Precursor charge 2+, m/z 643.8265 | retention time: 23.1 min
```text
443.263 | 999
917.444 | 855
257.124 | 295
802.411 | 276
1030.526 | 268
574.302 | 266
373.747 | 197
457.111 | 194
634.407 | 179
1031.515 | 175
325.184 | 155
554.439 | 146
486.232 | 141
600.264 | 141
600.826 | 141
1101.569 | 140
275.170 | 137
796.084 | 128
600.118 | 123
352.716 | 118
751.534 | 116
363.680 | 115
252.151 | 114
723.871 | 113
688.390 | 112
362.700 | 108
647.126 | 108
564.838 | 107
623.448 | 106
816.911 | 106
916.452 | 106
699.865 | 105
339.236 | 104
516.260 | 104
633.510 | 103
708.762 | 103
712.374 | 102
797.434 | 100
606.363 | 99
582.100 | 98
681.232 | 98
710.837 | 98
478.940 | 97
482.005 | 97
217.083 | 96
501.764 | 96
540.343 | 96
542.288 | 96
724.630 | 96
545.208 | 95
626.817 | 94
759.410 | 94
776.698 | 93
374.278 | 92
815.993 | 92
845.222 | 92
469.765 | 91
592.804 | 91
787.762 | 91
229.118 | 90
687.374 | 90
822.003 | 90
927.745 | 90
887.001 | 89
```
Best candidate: GQAIDDLMPAQK
Estimated confidence: 99%
Other contenders: none in contention
PTMs: none
Precursor mass error: +3.7 ppm
Intensity explained: 38%
Bond coverage: 8 of 11
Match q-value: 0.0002
From protein: Creatine kinase B-type (Ckb, Q04447)
Taxon: Mus musculus
Precursor neutral mass: 1285.638 Da
Stretches of unproven order: G1-Q2, P9-A10, Q11-K12
Peak assignments:
b(3) 257.124
y(2) 275.170
y(4) 443.263
y(10)-H2O^2 542.288
y(5) 574.302
b(6) 600.264
y(6) 687.374
y(7) 802.411
y(8) 917.444
y(9) 1030.526
y(10) 1101.569

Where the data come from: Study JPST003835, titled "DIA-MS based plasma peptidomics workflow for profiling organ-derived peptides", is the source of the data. The sample material stems from Mus musculus. Conditions of this sample: material: cerebellum; extract: endogenous peptide extract. The peptides were measured without protease digestion. The data come from timsTOF HT.